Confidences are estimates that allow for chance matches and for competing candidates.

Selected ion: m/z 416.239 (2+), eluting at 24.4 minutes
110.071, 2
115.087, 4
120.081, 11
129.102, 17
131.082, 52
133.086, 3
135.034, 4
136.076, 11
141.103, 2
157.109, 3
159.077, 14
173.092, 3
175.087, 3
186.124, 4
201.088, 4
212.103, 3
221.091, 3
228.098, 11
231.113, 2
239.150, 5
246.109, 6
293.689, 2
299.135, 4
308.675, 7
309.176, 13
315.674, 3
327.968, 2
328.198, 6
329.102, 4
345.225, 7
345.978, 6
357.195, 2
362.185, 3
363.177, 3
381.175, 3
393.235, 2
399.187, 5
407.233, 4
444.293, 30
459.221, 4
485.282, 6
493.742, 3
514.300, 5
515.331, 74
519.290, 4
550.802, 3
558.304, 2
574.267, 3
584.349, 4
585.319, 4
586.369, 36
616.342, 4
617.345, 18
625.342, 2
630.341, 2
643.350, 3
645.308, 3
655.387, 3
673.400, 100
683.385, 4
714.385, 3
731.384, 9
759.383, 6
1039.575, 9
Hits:
1) TGSAVARAV, probability 95%
Formula: C34H62N12O12
Monoisotopic mass: 830.4610 Da
Bonds covered: 6 of 8
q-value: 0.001
Residues whose order the peaks leave open: T1-G2, V5-A6
What each peak is: 131.082 a2 | 159.077 b2 | 228.098 b3-18 | 246.109 b3 | 293.689 y6(2+) | 299.135 b4-18 | 328.198 y3-17 | 345.225 y3 | 407.233 p-18(2+) | 515.331 y5 | 586.369 y6 | 625.342 b7-18 | 643.350 b7 | 655.387 y7-18 | 673.400 y7 | 714.385 b8

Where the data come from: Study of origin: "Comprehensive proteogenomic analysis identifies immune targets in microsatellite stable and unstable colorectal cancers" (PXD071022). Source species: Homo sapiens. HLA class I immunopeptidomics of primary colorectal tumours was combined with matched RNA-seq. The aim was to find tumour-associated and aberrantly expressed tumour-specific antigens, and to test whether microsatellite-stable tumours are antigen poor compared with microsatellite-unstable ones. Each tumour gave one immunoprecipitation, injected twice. Recorded for this sample: material: primary tumor tissue (colon); clinical group: colorectal adenocarcinoma; extract: HLA class I peptides (W6/32 immunoprecipitation). No protease was used to prepare these peptides. The spectra were recorded on Orbitrap Ascend.